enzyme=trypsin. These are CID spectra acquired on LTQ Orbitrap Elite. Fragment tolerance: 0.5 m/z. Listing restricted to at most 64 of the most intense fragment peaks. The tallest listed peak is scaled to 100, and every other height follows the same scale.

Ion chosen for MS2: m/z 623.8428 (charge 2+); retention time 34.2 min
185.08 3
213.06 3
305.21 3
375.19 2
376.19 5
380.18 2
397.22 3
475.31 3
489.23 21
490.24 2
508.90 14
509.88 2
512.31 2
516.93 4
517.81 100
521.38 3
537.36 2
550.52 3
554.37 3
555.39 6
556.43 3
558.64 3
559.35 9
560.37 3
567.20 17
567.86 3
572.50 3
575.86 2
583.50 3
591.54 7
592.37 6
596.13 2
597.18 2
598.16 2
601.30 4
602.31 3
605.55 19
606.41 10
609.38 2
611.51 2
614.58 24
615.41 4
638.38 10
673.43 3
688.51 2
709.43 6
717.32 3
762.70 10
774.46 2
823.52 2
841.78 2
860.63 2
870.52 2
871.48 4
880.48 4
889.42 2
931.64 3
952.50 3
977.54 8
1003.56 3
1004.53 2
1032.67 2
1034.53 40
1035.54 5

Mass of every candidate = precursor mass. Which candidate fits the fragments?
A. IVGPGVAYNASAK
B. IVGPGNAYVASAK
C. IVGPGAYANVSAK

Answer: B

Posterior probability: 0.99
Peak labels: 213.06 (b2) | 305.21 (y3) | 376.19 (y4) | 475.31 (y5) | 489.23 (y10 2+) | 508.90 (y11-H2O 2+) | 517.81 (y11 2+) | 521.38 (b6-NH3) | 567.20 (y12 2+) | 609.38 (b7) | 614.58 (precursor-H2O 2+) | 638.38 (y6) | 709.43 (y7) | 823.52 (y8) | 871.48 (b9) | 880.48 (y9) | 977.54 (y10) | 1034.53 (y11) | 1035.54 (y11 iso1)